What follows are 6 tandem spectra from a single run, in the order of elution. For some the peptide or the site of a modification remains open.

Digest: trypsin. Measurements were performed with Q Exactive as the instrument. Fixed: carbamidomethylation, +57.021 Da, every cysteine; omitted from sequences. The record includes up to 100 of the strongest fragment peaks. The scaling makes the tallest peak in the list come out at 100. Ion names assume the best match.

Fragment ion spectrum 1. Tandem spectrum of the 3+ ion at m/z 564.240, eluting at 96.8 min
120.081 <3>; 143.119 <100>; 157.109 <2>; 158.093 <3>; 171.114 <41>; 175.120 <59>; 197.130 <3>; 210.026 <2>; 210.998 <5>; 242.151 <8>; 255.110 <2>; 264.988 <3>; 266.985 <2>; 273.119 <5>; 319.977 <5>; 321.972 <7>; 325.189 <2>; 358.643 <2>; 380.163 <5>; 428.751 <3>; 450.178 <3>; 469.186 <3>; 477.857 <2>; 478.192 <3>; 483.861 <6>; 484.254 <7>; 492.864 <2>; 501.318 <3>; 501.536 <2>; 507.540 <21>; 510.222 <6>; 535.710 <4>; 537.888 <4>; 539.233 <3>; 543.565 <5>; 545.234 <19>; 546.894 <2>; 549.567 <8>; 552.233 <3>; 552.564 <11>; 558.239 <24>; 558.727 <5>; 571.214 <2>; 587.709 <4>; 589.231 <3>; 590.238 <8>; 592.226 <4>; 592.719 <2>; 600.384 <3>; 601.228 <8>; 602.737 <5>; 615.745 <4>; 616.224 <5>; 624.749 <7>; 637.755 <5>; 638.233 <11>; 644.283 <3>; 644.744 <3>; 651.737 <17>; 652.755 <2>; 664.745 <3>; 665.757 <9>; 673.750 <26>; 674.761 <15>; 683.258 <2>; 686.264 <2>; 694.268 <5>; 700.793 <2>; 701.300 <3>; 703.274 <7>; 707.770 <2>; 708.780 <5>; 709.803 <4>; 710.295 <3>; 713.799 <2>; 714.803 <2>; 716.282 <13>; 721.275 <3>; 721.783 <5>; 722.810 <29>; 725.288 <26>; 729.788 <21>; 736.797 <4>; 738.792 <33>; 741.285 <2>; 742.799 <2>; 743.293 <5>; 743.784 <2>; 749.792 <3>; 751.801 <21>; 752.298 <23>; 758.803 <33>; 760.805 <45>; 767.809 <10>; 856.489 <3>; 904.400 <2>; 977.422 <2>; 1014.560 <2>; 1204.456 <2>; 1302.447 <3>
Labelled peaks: nothing assigned
Putative peptide: none found

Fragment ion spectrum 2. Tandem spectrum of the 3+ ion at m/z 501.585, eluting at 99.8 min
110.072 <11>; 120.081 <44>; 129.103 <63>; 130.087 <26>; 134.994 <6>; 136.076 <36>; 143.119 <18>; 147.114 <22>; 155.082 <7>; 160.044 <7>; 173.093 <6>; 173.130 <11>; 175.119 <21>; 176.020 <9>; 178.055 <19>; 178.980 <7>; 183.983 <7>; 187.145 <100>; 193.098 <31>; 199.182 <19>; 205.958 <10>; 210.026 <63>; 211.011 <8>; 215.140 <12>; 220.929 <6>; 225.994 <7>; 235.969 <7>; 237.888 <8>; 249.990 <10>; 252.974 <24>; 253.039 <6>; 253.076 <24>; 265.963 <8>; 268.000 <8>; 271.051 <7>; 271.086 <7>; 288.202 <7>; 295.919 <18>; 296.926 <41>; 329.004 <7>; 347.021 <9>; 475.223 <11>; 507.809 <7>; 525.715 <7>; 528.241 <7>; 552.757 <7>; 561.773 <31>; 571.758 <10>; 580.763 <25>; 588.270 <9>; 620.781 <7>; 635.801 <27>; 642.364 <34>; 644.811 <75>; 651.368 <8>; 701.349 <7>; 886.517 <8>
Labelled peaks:
120.08 → imm. F
129.10 → y1-H2O
130.09 → y1-NH3
147.11 → y1
187.15 → a2
215.14 → b2
552.76 → y10^2
588.27 → y11^2
635.80 → y12-H2O^2
644.81 → y12^2
701.35 → y13^2
Putative peptide: TLIAPSVLSSDFSK, carrying a calcium ion in place of two protons (+37.947 Da) at an undetermined site
Estimated confidence: low, 40%

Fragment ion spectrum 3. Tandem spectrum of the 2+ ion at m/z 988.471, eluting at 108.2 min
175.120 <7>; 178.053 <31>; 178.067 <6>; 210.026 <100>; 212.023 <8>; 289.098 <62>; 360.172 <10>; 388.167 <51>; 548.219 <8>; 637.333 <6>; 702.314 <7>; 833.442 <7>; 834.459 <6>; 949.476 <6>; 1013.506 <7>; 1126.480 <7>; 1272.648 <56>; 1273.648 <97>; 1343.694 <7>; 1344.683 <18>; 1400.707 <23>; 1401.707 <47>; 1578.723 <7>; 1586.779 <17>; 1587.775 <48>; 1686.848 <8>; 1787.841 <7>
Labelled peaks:
175.12 → y1
289.10 → b2
360.17 → a3
388.17 → b3
637.33 → y11^2
702.31 → b6
833.44 → y7
1273.65 → y11
1344.68 → y12
1401.71 → y13
1587.78 → y14
1686.85 → y15
Putative peptide: CQVWGAPN(deam)LDTTELVDR picked at isotope +1
Estimated confidence: moderate, 65%
Not ruled out: CQVWGAPNLDTTELVDR picked at isotope +2 - very low, 25%

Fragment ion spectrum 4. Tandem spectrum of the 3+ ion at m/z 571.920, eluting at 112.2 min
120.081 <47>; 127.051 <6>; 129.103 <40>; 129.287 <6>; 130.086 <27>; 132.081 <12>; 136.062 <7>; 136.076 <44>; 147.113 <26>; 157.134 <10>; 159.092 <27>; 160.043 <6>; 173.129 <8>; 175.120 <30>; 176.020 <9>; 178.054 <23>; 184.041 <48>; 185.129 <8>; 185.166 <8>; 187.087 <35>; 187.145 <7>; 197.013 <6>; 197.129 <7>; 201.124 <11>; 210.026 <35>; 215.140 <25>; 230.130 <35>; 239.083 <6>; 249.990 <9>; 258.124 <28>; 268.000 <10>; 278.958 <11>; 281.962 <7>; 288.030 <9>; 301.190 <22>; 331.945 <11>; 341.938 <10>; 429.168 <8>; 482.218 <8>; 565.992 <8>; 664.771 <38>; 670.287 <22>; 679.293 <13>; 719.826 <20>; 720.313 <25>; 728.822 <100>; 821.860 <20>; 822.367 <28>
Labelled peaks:
120.08 → imm. F
129.10 → y1-H2O
130.09 → y1-NH3
147.11 → y1
159.09 → imm. W
230.13 → a2
258.12 → b2
301.19 → y3
670.29 → y11-H2O^2
679.29 → y11^2
719.83 → y12-H2O^2
720.31 → y12-NH3^2
728.82 → y12^2
821.86 → y13^2
822.37 → y13^2 isotope
Putative peptide: AWVEEQLENFEPGK + a calcium ion in place of two protons (+37.947 Da) (site open)
Estimated confidence: very low, 35%

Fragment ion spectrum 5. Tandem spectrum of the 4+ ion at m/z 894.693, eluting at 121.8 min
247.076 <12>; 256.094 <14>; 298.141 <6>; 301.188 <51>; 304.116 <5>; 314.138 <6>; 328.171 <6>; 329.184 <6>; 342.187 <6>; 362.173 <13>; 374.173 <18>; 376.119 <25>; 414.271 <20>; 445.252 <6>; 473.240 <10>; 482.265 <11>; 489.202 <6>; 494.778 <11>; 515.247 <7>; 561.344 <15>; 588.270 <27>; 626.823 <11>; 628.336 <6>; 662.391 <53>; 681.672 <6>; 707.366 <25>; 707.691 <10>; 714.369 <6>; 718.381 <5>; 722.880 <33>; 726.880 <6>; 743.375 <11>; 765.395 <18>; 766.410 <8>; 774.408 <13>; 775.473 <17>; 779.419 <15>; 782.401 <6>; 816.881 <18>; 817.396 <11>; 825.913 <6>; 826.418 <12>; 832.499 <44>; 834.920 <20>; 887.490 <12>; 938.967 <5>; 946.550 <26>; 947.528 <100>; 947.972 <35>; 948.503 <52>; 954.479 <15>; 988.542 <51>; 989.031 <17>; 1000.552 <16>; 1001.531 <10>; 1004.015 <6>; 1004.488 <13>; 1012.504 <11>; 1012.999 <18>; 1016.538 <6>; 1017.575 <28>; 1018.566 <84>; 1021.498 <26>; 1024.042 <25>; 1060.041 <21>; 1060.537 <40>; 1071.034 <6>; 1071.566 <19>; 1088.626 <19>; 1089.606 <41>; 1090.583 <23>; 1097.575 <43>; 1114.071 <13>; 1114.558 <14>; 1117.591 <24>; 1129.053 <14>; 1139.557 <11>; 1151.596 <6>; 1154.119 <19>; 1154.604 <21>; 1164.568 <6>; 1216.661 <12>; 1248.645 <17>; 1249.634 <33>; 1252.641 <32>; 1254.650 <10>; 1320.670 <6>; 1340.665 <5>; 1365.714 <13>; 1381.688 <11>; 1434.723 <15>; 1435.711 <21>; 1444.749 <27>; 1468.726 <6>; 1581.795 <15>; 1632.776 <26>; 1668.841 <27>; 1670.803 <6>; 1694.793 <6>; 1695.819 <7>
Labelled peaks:
301.19 → y3
304.12 → int SES
314.14 → int ESP
329.18 → b4
362.17 → int FVD
374.17 → int PEF
414.27 → y4
473.24 → int PEFV
515.25 → b6
561.34 → y5
588.27 → int PEFVD
626.82 → b13^2
628.34 → b7
662.39 → y6
726.88 → b15^2
765.40 → b8
775.47 → y7
782.40 → b16-H2O^2
825.91 → b17-H2O^2
826.42 → b17-H2O^2 isotope
832.50 → y8
834.92 → b17^2
938.97 → b19-H2O^2
947.53 → y9
947.97 → b19^2
954.48 → y18^2
1000.55 → y10-H2O
1001.53 → y10-NH3
1012.50 → b20-H2O^2
1013.00 → b20-H2O^2 isotope
1018.57 → y10
1021.50 → b20^2
1071.03 → b21^2
1089.61 → y11
1139.56 → b12
1249.63 → y12
1252.64 → b13
1320.67 → y13
1365.71 → b14
1434.72 → b15-H2O
1435.71 → y14
1581.80 → b16
1668.84 → b17
Putative peptide: LSGADAIHPGYGLLSESPEFVDACAAN(deam)GITFIGPK
Estimated confidence: high, 90%
Modifications: deamidation on N27; Chemical formula: C160H243N39O52S

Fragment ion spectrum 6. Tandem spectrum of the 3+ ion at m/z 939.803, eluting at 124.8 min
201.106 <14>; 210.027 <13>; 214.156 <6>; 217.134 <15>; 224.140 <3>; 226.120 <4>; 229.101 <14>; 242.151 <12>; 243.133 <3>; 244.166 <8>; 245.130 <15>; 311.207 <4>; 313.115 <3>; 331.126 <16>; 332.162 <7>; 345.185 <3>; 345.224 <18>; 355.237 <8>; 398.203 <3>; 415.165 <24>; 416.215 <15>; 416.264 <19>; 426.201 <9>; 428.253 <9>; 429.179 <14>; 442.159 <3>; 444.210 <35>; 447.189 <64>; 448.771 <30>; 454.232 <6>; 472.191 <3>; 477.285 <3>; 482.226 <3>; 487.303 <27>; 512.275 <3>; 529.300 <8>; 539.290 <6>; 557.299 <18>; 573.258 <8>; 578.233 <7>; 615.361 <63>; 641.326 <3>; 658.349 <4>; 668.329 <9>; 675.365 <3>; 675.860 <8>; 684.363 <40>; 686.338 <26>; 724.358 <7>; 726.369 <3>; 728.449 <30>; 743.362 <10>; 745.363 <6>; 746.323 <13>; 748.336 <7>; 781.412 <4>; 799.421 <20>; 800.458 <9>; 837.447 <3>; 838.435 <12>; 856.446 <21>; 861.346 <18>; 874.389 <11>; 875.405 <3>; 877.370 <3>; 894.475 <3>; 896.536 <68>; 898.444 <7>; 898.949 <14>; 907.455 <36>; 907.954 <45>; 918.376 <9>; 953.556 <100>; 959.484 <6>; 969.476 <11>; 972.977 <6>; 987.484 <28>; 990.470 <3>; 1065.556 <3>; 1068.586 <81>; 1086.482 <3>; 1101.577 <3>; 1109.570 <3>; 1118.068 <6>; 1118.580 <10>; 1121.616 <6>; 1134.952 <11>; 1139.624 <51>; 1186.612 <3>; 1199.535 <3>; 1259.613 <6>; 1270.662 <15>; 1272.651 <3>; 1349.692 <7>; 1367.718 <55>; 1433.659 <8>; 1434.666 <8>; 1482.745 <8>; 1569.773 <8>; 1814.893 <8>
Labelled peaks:
201.11 → int PM-CO
214.16 → int IQ-CO
217.13 → int PF-CO
226.12 → int GPA
229.10 → int PM
242.15 → int IQ
243.13 → int IE
245.13 → int PF
313.12 → b4-H2O
331.13 → b4
332.16 → int PFS
345.22 → y3
415.17 → int DPMA
416.22 → a5
416.26 → y4
426.20 → b5-H2O
444.21 → b5
447.19 → int PFSD
448.77 → y9^2
472.19 → int PMADG
477.29 → y10^2
487.30 → y5
529.30 → a6
539.29 → b6-H2O
557.30 → b6
615.36 → y6
658.35 → a7
668.33 → b7-H2O
675.37 → y14-H2O^2
684.36 → y14^2
686.34 → b7
728.45 → y7
781.41 → b8-H2O
799.42 → b8
838.44 → b9-H2O
856.45 → b9
896.54 → y9
898.44 → y18-H2O^2
898.95 → y18-NH3^2
907.46 → y18^2
907.95 → y18^2 isotope
953.56 → y10
1068.59 → y11
1121.62 → y12-H2O
1139.62 → y12
1270.66 → y13
1349.69 → y14-H2O
1367.72 → y14
1482.75 → y15
1569.77 → y16
Putative peptide: AGSDIIELGM(ox)PFSDPMADGPAIQAAGLR picked at isotope +1
Estimated confidence: moderate, 80%
Not ruled out: AGSDIIELGMP(ox)FSDPMADGPAIQAAGLR picked at isotope +1 - very low, 10%